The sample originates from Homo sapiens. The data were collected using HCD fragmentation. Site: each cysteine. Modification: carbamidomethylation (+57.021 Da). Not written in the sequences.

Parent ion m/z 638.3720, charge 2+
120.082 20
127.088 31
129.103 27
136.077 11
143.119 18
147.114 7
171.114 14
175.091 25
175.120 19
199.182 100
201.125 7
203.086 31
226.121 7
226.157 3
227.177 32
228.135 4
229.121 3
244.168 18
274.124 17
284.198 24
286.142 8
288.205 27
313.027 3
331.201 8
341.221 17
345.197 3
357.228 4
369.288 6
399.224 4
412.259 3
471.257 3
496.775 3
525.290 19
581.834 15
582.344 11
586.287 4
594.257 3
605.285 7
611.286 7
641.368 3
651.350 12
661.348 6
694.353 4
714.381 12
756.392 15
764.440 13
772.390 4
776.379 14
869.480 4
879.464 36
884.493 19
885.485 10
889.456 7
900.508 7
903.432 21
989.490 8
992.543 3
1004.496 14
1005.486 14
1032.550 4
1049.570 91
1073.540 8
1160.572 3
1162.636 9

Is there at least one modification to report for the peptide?
No, none to report.

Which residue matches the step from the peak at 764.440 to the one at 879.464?
The observed gap, 115.024, agrees with the residue mass of aspartate (D), 115.027.

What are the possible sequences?
IIGIDLNKDKF - 99%

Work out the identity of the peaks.
  199.182 a2
  1049.570 y9
  879.464 y7
  227.177 b2
  284.198 b3
  120.082 F immonium
  525.290 y9^2
  143.119 int. IG-CO
  581.834 y10^2
  171.114 int. IG
  764.440 y6
  651.350 y5
  1162.636 y10
  286.142 int. GID
  201.125 int. ID-CO
  399.224 int. IGID
  228.135 int. LN
  1032.550 y9-NH3
  992.543 y8
  471.257 int. DLNK
  496.775 y8^2
  229.121 int. ID

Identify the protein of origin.
All-trans-retinol dehydrogenase [NAD(+)] ADH7 (ADH7, P40394), residues 231 to 241.